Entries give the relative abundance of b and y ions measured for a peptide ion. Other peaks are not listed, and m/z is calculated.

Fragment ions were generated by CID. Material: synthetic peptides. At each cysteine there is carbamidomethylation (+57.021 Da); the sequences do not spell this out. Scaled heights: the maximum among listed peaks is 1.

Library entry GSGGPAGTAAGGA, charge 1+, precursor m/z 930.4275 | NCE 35
672.331|1.000 y9+
786.374|0.959 y11+
727.337|0.719 b10+
729.353|0.629 y10+
841.380|0.575 b12+
784.358|0.411 b11+
656.300|0.360 b9+
504.241|0.330 y7+
585.263|0.191 b8+
447.220|0.096 y6+
484.215|0.079 b7+
427.194|0.058 b6+
575.278|0.054 y8+
873.406|0.043 y12+
346.172|0.025 y5+
275.135|0.013 y4+
356.156|0.011 b5+

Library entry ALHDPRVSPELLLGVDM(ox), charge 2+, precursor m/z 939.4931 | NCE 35
1441.772|1.000 y13+
1441.816|1.000 b13+
749.922|0.631 b14++
856.970|0.589 b16++
799.457|0.485 b15++
437.170|0.453 y4+
437.214|0.453 b4+
847.433|0.277 y15++
721.390|0.259 y13++
721.412|0.259 b13++
1328.732|0.248 b12+
664.870|0.186 b12++
608.328|0.170 b11++
1215.648|0.138 b11+
876.469|0.111 b8+
550.254|0.109 y5+
1002.518|0.089 y9+
1102.564|0.083 b10+
789.437|0.076 b7+
1597.906|0.066 b15+
663.338|0.062 y6+
1556.799|0.056 y14+
776.422|0.052 y7+
281.080|0.049 y2+
1498.838|0.042 b14+
1089.550|0.032 y10+
322.187|0.029 b3+
690.368|0.024 b6+
905.465|0.020 y8+
1188.618|0.013 y11+
1344.719|0.012 y12+
380.149|0.012 y3+
534.267|0.007 b5+
1712.933|0.004 b16+
973.521|0.004 b9+
487.264|0.004 b9++
1693.858|0.001 y15+

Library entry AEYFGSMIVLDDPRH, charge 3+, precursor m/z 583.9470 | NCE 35
775.377|1.000 y13++
693.845|0.279 y12++
620.311|0.117 y11++
524.258|0.076 y4+
201.087|0.049 b2+
364.150|0.034 b3+
568.240|0.027 b5+
409.231|0.026 y3+
511.219|0.025 b4+
548.284|0.021 y9++
639.284|0.017 y5+
752.369|0.015 y6+
851.437|0.010 y7+
839.898|0.009 y14++
797.882|0.008 b14++
426.222|0.007 y7++
376.688|0.005 y6++
205.119|0.004 y3++
591.800|0.004 y10++
655.272|0.004 b6+
320.146|0.004 y5++
899.397|0.003 b8+
998.465|0.003 b9+
964.521|0.003 y8+
786.313|0.003 b7+
262.632|0.002 y4++
312.178|0.002 y2+
1341.603|0.001 b12+
1226.576|0.001 b11+
1111.549|0.001 b10+
1182.594|0.001 y10+
1239.615|0.001 y11+
1095.562|0.001 y9+

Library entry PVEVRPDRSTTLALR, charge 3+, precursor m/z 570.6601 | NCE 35
459.280|1.000 y8++
711.889|0.901 b13++
768.431|0.755 b14++
793.420|0.567 b7+
475.264|0.356 b8++
761.452|0.280 y7+
676.370|0.183 b12++
757.426|0.161 y13++
692.905|0.130 y12++
175.119|0.129 y1+
565.320|0.127 y10++
674.420|0.112 y6+
472.324|0.107 y4+
326.171|0.089 b3+
197.128|0.075 b2+
581.341|0.071 b5+
806.960|0.058 y14++
359.240|0.045 y3+
397.214|0.045 b7++
516.793|0.039 y9++
425.239|0.038 b4+
619.828|0.031 b11++
678.393|0.027 b6+
917.553|0.026 y8+
643.370|0.023 y11++
573.372|0.018 y5+
288.203|0.017 y2+
291.174|0.009 b5++
287.190|0.007 y5++
381.229|0.006 y7++
949.521|0.005 b8+
1422.770|0.005 b13+
236.666|0.005 y4++
180.124|0.002 y3++
1129.632|0.002 y10+
1238.649|0.001 b11+

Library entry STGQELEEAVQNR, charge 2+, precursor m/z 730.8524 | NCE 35
417.220|1.000 y3+
845.411|0.881 y7+
716.369|0.693 y6+
516.289|0.669 y4+
587.326|0.624 y5+
958.495|0.584 y8+
1044.484|0.508 b10+
636.813|0.351 y11++
1087.538|0.349 y9+
945.416|0.295 b9+
616.294|0.231 b6+
289.162|0.217 y2+
874.379|0.204 b8+
1172.543|0.200 b11+
503.210|0.163 b5+
745.336|0.112 b7+
608.302|0.080 y10++
374.167|0.074 b4+
1286.586|0.060 b12+
1272.618|0.050 y11+
687.336|0.040 y12++
544.273|0.020 y9++
423.209|0.017 y7++
1215.596|0.010 y10+
246.108|0.004 b3+

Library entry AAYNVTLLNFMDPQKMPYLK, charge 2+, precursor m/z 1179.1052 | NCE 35
1004.560|1.000 y8+
1838.954|0.307 y15+
1511.739|0.280 y12+
520.313|0.276 y4+
1837.898|0.209 b16+
1624.823|0.174 y13+
1107.583|0.141 b10+
1108.068|0.141 y18++
1119.587|0.138 y9+
1353.651|0.128 b12+
1250.627|0.119 y10+
1397.696|0.118 y11+
846.472|0.112 b8+
651.353|0.103 y5+
1737.907|0.060 y14+
969.515|0.060 y16++
733.388|0.057 b7+
779.448|0.055 y6+
699.351|0.054 y11++
960.515|0.049 b9+
1238.624|0.048 b11+
1106.052|0.045 b19++
519.256|0.037 b5+
919.981|0.036 y15++
1049.510|0.030 b18++
1706.857|0.029 b15+
423.260|0.019 y3+
620.304|0.018 b6+
1578.762|0.018 b14+
1143.587|0.017 y19++
967.979|0.016 b17++
907.507|0.013 y7+
756.373|0.012 y12++
420.188|0.012 b4+
869.457|0.010 y14++
1450.703|0.009 b13+
1938.023|0.008 y16+
853.932|0.007 b15++
1934.950|0.003 b17+

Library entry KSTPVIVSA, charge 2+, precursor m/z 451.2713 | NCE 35
725.456|1.000 b7+
406.747|0.618 b8++
626.387|0.469 b6+
177.087|0.445 y2+
363.231|0.304 b7++
276.155|0.254 y3+
812.488|0.106 b8+
513.303|0.095 b5+
389.239|0.089 y4+
585.361|0.086 y6+
317.182|0.066 b3+
216.134|0.014 b2+
313.697|0.012 b6++
686.408|0.011 y7+
488.308|0.005 y5+
773.440|0.004 y8+
414.235|0.003 b4+
257.155|0.001 b5++
207.621|0.001 b4++

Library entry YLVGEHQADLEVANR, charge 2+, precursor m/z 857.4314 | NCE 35
719.358|1.000 y13++
701.394|0.792 y6+
887.458|0.697 y8+
1152.576|0.658 y10+
1015.517|0.625 y9+
669.823|0.518 y12++
1013.469|0.505 b9+
816.421|0.415 y7+
576.791|0.370 y10++
827.405|0.301 b7+
699.346|0.299 b6+
459.267|0.290 y4+
1338.640|0.271 y12+
1255.595|0.244 b11+
1354.664|0.198 b12+
588.310|0.189 y5+
898.442|0.164 b8+
360.199|0.154 y3+
1126.553|0.145 b10+
775.900|0.126 y14++
1437.708|0.089 y13+
1281.618|0.082 y11+
1425.701|0.064 b13+
277.155|0.059 b2+
1539.744|0.052 b14+
562.287|0.049 b5+
289.162|0.039 y2+
641.313|0.029 y11++
628.301|0.021 b11++
508.262|0.018 y9++
563.780|0.017 b10++
376.223|0.012 b3+
770.376|0.010 b14++
1550.792|0.010 y14+
414.206|0.006 b7++
433.245|0.006 b4+
408.714|0.001 y7++
444.233|0.001 y8++